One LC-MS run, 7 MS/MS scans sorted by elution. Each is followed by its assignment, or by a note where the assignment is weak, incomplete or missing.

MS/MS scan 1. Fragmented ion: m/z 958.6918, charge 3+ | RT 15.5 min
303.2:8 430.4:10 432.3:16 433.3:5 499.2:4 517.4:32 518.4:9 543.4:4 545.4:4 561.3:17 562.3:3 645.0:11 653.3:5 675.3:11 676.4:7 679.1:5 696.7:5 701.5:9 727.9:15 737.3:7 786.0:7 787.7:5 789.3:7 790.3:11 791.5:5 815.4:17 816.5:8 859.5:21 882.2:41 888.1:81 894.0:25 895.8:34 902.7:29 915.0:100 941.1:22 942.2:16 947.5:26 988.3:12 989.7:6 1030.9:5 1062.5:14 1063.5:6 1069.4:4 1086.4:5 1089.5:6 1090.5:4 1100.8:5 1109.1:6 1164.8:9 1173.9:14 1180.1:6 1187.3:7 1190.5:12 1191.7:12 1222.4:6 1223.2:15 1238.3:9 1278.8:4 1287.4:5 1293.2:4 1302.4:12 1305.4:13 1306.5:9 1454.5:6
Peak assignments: y2 at 303.2 | b2 at 430.4 | y3 at 432.3 | y3 isotope at 433.3 | b3-H2O at 499.2 | b3 at 517.4 | b3 isotope at 518.4 | y4 at 561.3 | y4 isotope at 562.3 | y5 at 675.3 | b11 2+ at 696.7 | b5 at 701.5 | y6 at 789.3 | b6 at 815.4 | b6 isotope at 816.5 | b14 2+ at 895.8 | b7 at 902.7 | b8 at 1062.5 | b8 isotope at 1063.5 | y20-H3PO4 2+ at 1173.9 | b9 at 1190.5 | y20 2+ at 1223.2 | b10 at 1305.4 | b10 isotope at 1306.5
Shortlist:
- [+229.1629]-EASPSNSC[+57.0215]QDST[+79.9663]DTES[+79.9663]NNEEQR (doubtful)
- [+229.1629]-EASPSNSC[+57.0215]QDSTDT[+79.9663]ES[+79.9663]NNEEQR (doubtful)
- [+229.1629]-EASPSNSC[+57.0215]QDS[+79.9663]TDTES[+79.9663]NNEEQR (doubtful)
- [+229.1629]-EASPSNSC[+57.0215]QDS[+79.9663]T[+79.9663]DTESNNEEQR (doubtful)
Too few site-determining ions to place the modification firmly.

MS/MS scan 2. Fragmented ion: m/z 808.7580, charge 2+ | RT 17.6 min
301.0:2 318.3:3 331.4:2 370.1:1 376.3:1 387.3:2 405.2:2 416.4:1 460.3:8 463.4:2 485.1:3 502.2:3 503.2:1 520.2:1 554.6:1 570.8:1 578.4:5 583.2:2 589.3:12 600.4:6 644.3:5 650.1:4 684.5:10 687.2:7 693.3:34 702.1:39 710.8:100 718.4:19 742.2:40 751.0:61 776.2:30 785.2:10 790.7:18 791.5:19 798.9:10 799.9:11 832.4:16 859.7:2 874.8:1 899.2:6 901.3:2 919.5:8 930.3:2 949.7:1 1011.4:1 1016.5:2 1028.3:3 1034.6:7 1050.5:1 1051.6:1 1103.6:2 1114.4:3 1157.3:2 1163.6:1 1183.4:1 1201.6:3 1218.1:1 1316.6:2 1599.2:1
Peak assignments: y3-H3PO4 at 318.3 | b2 at 460.3 | y4-H3PO4 at 485.1 | y4 at 583.2 | b3 at 589.3 | y5-H3PO4 at 600.4 | y6-H3PO4 at 687.2 | b10-H3PO4 2+ at 693.3 | b4 at 718.4 | y6 at 785.2 | parent-H2O 2+ at 799.9 | b5 at 832.4 | y7 at 899.2 | b6 at 919.5 | y8-H3PO4 at 930.3 | b7-H2O at 1016.5 | y8 at 1028.3 | b7 at 1034.6 | b8-H3PO4 at 1103.6 | y9 at 1157.3 | b8 at 1201.6 | b9 at 1316.6
Shortlist:
- [+229.1629]-TEEENSDS[+79.9663]DS[+79.9663]D (leaning)
- [+229.1629]-TEEENS[+79.9663]DSDS[+79.9663]D (doubtful)
Too few site-determining ions to place the modification firmly.

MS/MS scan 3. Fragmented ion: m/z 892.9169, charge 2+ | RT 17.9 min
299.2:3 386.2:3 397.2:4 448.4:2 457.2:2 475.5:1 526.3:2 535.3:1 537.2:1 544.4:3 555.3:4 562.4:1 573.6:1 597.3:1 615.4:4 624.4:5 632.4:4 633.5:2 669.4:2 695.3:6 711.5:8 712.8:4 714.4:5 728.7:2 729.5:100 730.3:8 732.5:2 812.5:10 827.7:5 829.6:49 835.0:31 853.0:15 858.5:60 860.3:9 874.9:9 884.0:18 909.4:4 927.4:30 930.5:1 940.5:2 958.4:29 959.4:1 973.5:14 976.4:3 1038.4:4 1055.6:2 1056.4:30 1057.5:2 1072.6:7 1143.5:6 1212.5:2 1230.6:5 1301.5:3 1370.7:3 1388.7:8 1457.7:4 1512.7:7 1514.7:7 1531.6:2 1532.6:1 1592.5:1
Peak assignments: no assignments
Shortlist: unidentified

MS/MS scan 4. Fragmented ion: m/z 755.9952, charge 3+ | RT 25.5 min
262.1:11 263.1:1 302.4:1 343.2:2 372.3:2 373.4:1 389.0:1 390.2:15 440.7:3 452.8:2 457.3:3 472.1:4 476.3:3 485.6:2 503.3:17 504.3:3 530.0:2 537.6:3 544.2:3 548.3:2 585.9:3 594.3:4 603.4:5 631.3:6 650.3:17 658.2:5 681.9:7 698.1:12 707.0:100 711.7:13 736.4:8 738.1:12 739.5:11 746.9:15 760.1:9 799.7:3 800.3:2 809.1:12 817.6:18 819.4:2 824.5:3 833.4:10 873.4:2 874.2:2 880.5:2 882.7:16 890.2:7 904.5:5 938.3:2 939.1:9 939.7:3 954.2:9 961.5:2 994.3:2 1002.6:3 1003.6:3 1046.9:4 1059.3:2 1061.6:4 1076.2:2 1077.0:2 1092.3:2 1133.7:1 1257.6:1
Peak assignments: y2 at 262.1 | b1 at 343.2 | y3 at 390.2 | b2 at 457.3 | y4 at 503.3 | y4 isotope at 504.3 | b3 at 544.2 | b10-H2O 2+ at 594.3 | b4 at 631.3 | y5 at 650.3 | y11 2+ at 681.9 | b13-H3PO4 2+ at 760.1 | b13 2+ at 809.1 | b14-H3PO4 2+ at 833.4 | b14 2+ at 882.7 | b7 at 904.5 | b15 2+ at 939.1 | b16-H3PO4 2+ at 954.2 | b8 at 961.5
Shortlist:
- [+229.1629]-INSSGESGDES[+79.9663]DEFLQSR (confident)

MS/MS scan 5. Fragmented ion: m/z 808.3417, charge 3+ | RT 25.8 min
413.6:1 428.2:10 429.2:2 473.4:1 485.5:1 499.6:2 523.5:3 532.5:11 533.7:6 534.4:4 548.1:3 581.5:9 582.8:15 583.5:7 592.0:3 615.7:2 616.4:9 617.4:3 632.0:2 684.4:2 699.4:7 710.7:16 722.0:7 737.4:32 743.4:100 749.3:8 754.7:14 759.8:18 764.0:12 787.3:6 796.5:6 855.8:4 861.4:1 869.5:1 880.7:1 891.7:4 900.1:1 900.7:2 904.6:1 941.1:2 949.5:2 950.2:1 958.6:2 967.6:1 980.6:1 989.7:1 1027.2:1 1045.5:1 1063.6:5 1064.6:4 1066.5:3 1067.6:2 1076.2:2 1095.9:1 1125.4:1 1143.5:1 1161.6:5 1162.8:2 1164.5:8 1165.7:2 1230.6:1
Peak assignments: no assignments
Shortlist: no confident match

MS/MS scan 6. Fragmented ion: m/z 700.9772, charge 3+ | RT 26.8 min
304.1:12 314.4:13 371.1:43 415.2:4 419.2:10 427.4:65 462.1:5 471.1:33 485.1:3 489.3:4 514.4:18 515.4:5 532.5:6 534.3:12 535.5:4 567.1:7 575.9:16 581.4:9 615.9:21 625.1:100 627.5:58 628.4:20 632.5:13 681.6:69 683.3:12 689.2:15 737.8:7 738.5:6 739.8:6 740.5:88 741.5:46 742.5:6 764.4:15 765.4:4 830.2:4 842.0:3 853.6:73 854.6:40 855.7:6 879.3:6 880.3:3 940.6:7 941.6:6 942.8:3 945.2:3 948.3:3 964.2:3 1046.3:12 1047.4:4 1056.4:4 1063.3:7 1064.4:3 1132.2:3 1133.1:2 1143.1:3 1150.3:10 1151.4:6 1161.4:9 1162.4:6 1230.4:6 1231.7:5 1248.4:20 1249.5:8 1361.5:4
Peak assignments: y2 at 304.1 | b4 2+ at 314.4 | b2 at 415.2 | y3 at 419.2 | b6 2+ at 427.4 | b7 2+ at 471.1 | b3 at 514.4 | b3 isotope at 515.4 | y4 at 534.3 | y10-H3PO4 2+ at 575.9 | y9 2+ at 581.4 | y10-H2O 2+ at 615.9 | y10 2+ at 625.1 | b4 at 627.5 | b4 isotope at 628.4 | y11-H3PO4 2+ at 632.5 | y11 2+ at 681.6 | y12 2+ at 737.8 | b5 at 740.5 | b5 isotope at 741.5 | y6 at 764.4 | y6 isotope at 765.4 | b13 2+ at 842.0 | b6 at 853.6 | b6 isotope at 854.6 | y7 at 879.3 | y7 isotope at 880.3 | b7 at 940.6 | b15 2+ at 964.2 | y8 at 1046.3 | y8 isotope at 1047.4 | y9-H3PO4 at 1063.3 | y9-H3PO4 isotope at 1064.4 | y10-H3PO4 at 1150.3 | y10-H3PO4 isotope at 1151.4 | y9 at 1161.4 | y9 isotope at 1162.4 | y10-H2O at 1230.4 | y10 at 1248.4 | y10 isotope at 1249.5 | y11 at 1361.5
Shortlist:
- [+229.1629]-GQVIIISDS[+79.9663]DDDDDER (confident)

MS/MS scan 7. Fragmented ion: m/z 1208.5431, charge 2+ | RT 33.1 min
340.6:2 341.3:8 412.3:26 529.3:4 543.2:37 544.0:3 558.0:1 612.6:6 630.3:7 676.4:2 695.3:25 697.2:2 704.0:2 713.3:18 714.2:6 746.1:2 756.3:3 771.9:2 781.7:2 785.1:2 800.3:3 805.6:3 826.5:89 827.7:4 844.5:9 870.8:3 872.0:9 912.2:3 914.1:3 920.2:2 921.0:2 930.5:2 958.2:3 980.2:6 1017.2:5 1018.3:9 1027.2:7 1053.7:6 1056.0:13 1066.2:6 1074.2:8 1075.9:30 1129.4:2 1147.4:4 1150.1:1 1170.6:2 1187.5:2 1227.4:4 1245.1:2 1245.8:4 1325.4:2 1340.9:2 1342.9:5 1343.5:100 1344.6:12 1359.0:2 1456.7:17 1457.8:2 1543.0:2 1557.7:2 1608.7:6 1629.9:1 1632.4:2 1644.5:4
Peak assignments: no assignments
Shortlist: no confident match

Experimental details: Species: Homo sapiens. Sample conditions: strain: ALL-5 primary acute lymphoblastic leukemia cells; material: cells (G1 phase, elutriated); health: acute lymphoblastic leukemia; medium: Iscove's Modified Dulbecco's Medium with supplements; extract: phosphopeptide enriched (TiO2 and Fe-NTA). Cleavage enzyme: trypsin. The spectra were recorded on Orbitrap Fusion Lumos. Fragment masses are of low resolution, good to about 0.5 m/z.